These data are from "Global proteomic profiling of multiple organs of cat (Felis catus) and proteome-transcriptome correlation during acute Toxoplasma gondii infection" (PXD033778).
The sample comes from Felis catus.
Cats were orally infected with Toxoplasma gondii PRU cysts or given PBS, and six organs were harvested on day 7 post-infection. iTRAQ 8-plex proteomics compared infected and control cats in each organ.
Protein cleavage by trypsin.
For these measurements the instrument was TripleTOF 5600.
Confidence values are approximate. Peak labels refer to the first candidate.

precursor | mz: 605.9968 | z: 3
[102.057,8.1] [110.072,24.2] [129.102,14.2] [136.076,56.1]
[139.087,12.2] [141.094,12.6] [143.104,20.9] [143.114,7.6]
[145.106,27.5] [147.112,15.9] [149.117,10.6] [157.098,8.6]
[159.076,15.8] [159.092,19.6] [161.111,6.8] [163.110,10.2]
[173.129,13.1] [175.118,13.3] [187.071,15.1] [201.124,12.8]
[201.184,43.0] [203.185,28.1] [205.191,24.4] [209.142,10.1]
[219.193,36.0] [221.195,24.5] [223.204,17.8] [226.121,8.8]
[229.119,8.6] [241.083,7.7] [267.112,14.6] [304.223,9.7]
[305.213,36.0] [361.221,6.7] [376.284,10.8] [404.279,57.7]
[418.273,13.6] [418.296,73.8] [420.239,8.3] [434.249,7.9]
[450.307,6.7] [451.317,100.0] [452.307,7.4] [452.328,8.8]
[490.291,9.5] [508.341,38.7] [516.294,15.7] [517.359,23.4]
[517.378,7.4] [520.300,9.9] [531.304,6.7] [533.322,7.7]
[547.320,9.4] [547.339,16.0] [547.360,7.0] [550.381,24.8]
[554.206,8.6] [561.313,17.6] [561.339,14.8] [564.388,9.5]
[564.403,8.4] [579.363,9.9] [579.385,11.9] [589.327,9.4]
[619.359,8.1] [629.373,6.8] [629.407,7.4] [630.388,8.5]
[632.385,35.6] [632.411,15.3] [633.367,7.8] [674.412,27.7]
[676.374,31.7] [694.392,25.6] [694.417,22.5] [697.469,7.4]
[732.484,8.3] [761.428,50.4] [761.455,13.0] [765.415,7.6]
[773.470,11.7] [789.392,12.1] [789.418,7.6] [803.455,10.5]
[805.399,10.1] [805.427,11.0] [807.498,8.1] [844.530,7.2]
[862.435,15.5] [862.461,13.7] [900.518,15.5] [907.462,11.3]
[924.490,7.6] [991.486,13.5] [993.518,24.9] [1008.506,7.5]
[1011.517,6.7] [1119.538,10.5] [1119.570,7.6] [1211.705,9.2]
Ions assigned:
451.32  y1 +K(itraq8)
550.38  y2 +V
418.30  b1 +(itraq8)-L
547.34  b2 +E
676.37  b3 +E
805.43  b4 +E
862.44  b5 +G
991.49  b6 +E
1119.54  b7 +Q
807.50  y4-H2O
305.21  whole tag
Candidate: (itraq8)-LEEEGEQFVK(itraq8)
Reliability: 0.90
Elemental formula: C67[13C]14H130N18[15N]2O26; Monoisotopic mass: 1814.9876 Da; Matched intensity: 20%; From protein: Sterol carrier protein 2 (SCP2, A0ABI7ZBT2); Location: 459-468; Neutral mass: 1814.969 Da